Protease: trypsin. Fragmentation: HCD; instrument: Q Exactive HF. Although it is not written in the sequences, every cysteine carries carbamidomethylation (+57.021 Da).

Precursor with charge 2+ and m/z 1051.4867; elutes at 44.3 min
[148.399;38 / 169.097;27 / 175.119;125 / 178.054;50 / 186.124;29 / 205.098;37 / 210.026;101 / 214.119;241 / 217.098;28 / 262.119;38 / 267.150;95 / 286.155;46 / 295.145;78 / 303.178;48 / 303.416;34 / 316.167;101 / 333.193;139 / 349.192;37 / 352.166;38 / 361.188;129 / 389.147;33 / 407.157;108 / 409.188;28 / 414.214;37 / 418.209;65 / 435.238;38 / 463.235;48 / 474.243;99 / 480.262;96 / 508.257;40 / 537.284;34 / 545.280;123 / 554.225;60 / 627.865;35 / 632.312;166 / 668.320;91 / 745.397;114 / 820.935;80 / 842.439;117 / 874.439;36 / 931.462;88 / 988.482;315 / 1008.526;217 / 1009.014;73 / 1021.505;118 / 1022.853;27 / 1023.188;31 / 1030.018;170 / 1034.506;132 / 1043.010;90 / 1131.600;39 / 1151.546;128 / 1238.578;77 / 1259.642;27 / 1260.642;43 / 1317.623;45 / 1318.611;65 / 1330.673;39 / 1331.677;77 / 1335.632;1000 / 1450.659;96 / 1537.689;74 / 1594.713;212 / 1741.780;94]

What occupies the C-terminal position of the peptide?
Arginine [R].

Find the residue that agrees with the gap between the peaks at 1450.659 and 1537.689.
A residue mass of 87.032, that of serine (S), matches the observed gap of 87.030.

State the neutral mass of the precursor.
Take the m/z, subtract 1.00728, multiply what remains by 2, and you get 2100.959 Da.

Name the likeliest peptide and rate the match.
GGVFFGSDPSYGGELSAGNQR, probability 0.99

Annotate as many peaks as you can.
ion	m/z
y(1)	175.119
y(2)	303.178
y(4)	474.243
y(5)	545.280
y(6)	632.312
y(7)	745.397
y(8)	874.439
y(9)	931.462
y(10)	988.482
y(11)	1151.546
y(12)	1238.578
y(13)	1335.632
y(13)++	668.320
y(14)	1450.659
y(15)	1537.689
y(16)	1594.713
y(17)	1741.780
b(3)	214.119
b(4)	361.188
b(5)	508.257
y(13)-H2O	1317.623
y(13)-NH3	1318.611
a(3)	186.124
a(4)	333.193
a(5)	480.262
internal-FG	205.098
internal-FF-CO	267.150
internal-FF	295.145
internal-FFG	352.166
internal-FGSD	407.157

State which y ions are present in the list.
y1, y2, y4, y5, y6, y7, y8, y9, y10, y11, y12, y13, y14, y15, y16 and y17.

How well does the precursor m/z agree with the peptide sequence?
Theoretical m/z 1051.4823; mass error +4.2 ppm.

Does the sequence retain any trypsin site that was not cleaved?
None.